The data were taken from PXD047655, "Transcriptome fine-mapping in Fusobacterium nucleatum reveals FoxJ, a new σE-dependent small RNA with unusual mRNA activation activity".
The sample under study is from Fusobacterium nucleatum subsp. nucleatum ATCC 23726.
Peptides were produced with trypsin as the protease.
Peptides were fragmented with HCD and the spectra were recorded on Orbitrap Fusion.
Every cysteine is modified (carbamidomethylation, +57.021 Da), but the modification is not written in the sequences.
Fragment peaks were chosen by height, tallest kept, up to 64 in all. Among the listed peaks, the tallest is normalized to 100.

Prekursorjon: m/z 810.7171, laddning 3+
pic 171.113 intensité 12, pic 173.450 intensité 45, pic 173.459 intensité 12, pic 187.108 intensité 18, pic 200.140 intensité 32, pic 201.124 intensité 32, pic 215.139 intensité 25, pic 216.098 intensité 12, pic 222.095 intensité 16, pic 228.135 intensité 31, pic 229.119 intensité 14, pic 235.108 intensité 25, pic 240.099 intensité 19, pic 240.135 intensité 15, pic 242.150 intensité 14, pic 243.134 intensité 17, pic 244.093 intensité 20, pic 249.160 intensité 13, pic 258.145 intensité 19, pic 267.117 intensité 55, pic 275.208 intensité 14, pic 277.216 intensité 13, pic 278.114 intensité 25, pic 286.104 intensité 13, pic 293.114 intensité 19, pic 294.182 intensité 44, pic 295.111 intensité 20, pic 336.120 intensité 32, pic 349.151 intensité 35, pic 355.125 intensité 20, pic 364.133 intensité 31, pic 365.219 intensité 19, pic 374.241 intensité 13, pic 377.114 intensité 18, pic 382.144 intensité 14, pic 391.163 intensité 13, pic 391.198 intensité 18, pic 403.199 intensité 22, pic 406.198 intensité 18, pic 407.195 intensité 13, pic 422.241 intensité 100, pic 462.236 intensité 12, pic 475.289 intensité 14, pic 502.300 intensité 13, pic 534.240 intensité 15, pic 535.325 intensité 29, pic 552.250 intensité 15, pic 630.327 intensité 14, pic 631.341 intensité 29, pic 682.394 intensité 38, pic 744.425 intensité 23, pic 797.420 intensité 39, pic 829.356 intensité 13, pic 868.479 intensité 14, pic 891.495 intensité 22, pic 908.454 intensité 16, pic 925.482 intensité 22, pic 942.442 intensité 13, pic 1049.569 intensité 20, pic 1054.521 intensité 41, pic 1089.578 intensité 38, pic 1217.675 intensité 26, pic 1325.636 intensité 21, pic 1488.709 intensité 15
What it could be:
1. MYSVAYNIYGDVEQDFIGAFK	0.99
Modified residues: none | Monoisotopic mass: 2429.1249 Da | Error: +1.9 ppm | Explained intensity: 49%
What each peak is: int. SVA-18 240.135, int. IGA 242.150, int. SVA 258.145, a2 267.117, y2 294.182, b2 295.111, int. YGD 336.120, int. AYN 349.151, b3-18 364.133, y3 365.219, b3 382.144, int. QDF 391.163, int. YNI 391.198, y4 422.241, int. AYNI 462.236, b5-18 534.240, y5 535.325, b5 552.250, y6 682.394, y7 797.420, b7 829.356, y8-17 908.454, y8 925.482, b8 942.442, y9 1054.521, y12 1325.636, y13 1488.709